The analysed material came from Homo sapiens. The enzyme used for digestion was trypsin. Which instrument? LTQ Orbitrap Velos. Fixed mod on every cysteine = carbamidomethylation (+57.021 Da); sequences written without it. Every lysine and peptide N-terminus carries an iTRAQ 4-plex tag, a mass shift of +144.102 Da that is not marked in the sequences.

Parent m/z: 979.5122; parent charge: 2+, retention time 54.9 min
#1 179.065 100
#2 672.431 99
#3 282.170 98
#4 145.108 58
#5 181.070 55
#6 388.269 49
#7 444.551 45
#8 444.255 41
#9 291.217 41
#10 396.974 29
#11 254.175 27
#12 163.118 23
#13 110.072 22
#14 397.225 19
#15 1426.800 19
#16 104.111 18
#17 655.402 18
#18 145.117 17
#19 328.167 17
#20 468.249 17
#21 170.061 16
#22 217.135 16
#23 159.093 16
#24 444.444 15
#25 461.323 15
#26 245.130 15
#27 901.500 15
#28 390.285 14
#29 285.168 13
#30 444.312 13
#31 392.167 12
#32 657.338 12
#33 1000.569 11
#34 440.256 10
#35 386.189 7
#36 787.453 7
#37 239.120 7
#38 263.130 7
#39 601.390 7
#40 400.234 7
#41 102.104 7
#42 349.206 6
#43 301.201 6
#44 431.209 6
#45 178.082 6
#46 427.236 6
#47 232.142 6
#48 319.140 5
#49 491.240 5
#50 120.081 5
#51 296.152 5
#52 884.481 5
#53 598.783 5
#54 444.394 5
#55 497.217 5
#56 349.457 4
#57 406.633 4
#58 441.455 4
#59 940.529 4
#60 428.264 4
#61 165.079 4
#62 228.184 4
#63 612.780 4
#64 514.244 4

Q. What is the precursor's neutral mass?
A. The value is 1957.010 Da, the product of (m/z − 1.00728) and 2.

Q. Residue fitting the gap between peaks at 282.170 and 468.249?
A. Here the gap is 186.079, a match for tryptophan (W) with its residue mass of 186.079.

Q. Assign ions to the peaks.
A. {"291.217": "y1", "388.269": "y2", "601.390": "y4", "672.431": "y5", "787.453": "y6", "901.500": "y7", "1000.569": "y8", "282.170": "b1", "468.249": "b2", "655.402": "y5-NH3", "884.481": "y7-NH3", "1426.800": "y12-CH4SO", "254.175": "a1", "440.256": "a2", "285.168": "internal AGR", "392.167": "internal PFM[+15.9949]", "431.209": "internal WPF", "110.072": "imm H", "120.081": "imm F", "159.093": "imm W", "145.108": "cleaved tag"}

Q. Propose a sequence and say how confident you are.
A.
1. HWPFM[+15.9949]VVNDAGRPK 99%

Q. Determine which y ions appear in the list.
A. y1, y2, y4, y5, y6, y7 and y8.

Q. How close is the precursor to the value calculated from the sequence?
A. Theory gives m/z 979.5191; the error is then -7.0 ppm.

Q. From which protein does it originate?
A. Heat shock cognate 71 kDa protein (HSPA8, P11142), residues 89 to 102.